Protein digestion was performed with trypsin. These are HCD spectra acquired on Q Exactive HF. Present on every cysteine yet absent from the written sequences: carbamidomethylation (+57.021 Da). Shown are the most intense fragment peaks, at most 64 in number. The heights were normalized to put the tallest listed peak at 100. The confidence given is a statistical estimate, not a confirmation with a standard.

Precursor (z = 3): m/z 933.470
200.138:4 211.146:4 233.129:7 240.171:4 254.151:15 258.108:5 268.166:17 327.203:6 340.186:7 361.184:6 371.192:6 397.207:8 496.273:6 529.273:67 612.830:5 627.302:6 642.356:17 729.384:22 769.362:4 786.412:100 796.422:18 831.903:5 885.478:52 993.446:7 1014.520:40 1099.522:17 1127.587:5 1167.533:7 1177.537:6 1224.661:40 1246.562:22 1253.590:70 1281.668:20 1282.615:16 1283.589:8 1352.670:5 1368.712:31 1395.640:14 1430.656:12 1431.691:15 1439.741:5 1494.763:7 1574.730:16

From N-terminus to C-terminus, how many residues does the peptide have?
It contains 29 residues.

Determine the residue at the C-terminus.
Arginine, i.e. R.

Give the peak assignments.
y3	361.184
y5	529.273
y6	642.356
y7	729.384
y8	786.412
y9	885.478
y10	1014.520
y11	1127.587
y12	1224.661
y12^2+	612.830
y13	1281.668
y14	1368.712
y15	1439.741
b3	254.151
b9	796.422
b12	1099.522
b13	1246.562
b15	1430.656
b17	1574.730
int. PI	211.146
int. AGE	258.108
int. GPI	268.166
int. PIE	340.186
int. GPIE	397.207
int. PIEVG	496.273

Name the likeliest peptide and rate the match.
GPVPSTSGISSEM(ox)LASGPIEVGSLPAGER - confident

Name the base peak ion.
m/z 786.412 corresponds to y8, i.e. the last 8 residues (GSLPAGER), charge 1+.

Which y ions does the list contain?
y3, y5, y6, y7, y8, y9, y10, y11, y12, y13, y14 and y15.

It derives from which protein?
Ubiquitin carboxyl-terminal hydrolase 19 (USP19, O94966), residues 936 to 964.